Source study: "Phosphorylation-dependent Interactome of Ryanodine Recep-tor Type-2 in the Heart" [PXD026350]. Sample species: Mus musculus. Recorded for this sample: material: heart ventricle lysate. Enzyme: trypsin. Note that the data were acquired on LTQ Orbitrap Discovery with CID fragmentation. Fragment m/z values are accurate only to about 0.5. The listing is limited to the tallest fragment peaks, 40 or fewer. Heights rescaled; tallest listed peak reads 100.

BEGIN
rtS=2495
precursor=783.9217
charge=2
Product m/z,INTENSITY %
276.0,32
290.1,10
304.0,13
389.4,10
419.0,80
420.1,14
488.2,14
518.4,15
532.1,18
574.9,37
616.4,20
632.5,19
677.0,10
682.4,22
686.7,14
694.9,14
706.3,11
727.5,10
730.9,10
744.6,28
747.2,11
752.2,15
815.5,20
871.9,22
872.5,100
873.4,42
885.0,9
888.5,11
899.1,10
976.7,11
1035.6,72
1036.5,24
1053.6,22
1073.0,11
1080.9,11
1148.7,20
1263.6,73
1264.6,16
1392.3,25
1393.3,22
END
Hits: {"[+57.0215]-FVDLYGAQKVVDR": "90%"}
Modified residues: carbamidomethylation on the N-terminus; Calculated mass: 1565.8202 Da; Matched intensity: 72%; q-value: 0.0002; Protein's organism: Mus musculus; Observed mass: 1565.829 Da
Fragment ions:
276.0  a2
290.1  y2
304.0  b2
419.0  b3
420.1  b3 isotope
488.2  y4
518.4  y9^2
532.1  b4
574.9  y10^2
616.4  y5
632.5  y11^2
744.6  y6
752.2  b6
815.5  y7
872.5  y8
873.4  y8 isotope
1035.6  y9
1036.5  y9 isotope
1148.7  y10
1263.6  y11
1264.6  y11 isotope